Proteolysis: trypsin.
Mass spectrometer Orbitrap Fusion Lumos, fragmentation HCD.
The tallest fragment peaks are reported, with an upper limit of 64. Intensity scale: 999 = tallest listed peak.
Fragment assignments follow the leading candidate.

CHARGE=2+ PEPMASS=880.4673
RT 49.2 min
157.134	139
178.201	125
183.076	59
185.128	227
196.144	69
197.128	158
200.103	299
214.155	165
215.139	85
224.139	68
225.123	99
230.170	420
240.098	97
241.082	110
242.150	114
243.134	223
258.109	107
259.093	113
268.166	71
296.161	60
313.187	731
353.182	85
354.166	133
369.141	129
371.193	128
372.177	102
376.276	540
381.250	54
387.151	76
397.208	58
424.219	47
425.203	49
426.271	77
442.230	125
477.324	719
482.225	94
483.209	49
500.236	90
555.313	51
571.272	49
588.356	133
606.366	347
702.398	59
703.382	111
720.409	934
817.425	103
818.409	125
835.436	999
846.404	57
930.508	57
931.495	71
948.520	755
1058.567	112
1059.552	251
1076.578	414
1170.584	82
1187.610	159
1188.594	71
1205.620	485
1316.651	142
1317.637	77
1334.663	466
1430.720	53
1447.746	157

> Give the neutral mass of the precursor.
M = (m/z − 1.00728) × 2 = 1758.920 Da.

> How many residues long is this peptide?
13 residues long.

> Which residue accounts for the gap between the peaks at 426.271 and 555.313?
With a residue mass of 129.043, glutamate (E) matches the gap of 129.042.

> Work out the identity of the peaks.
y1 +K(tmt) (376.276) | y2 +T (477.324) | y3 +E (606.366) | y4 +N (720.409) | y5 +D (835.436) | y6 +L (948.520) | y7 +Q (1076.578) | y8 +E (1205.620) | y9 +E (1334.663) | y10 +L (1447.746) | b2 +IA (185.128) | b3 +Q (313.187) | b4 +L (426.271) | b5 +E (555.313) | y3-H2O (588.356) | y4-H2O (702.398) | y4-NH3 (703.382) | y5-H2O (817.425) | y5-NH3 (818.409) | y6-H2O (930.508) | y6-NH3 (931.495) | y7-H2O (1058.567) | y7-NH3 (1059.552) | y8-H2O (1187.610) | y8-NH3 (1188.594) | y9-H2O (1316.651) | y9-NH3 (1317.637) | y10-NH3 (1430.720) | b3-NH3 (296.161) | a2 (157.134) | internal AQ (200.103) | internal QL-CO (214.155) | internal LE-CO (215.139) | internal LE-H2O (225.123) | internal EQ-H2O (240.098) | internal EE-H2O (241.082) | internal QL (242.150) | internal LE (243.134) | internal EQ (258.109) | internal EE (259.093) | internal QLE-H2O (353.182) | internal LEE-H2O (354.166) | internal EEQ-H2O (369.141) | internal QLE (371.193) | internal LEE (372.177) | internal EEQ (387.151) | internal AQLE (442.230) | internal QLEE (500.236) | tag ion (230.170)

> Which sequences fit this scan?
IAQLEEQLDNETK(tmt) - high, 99%

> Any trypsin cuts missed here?
The peptide contains none.

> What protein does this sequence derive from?
Myosin-9 (Myh9, Q8VDD5), residues 1816 to 1828.

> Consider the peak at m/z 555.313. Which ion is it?
It is b5 at m/z 555.313: the first 5 residues (IAQLE), charge 1+.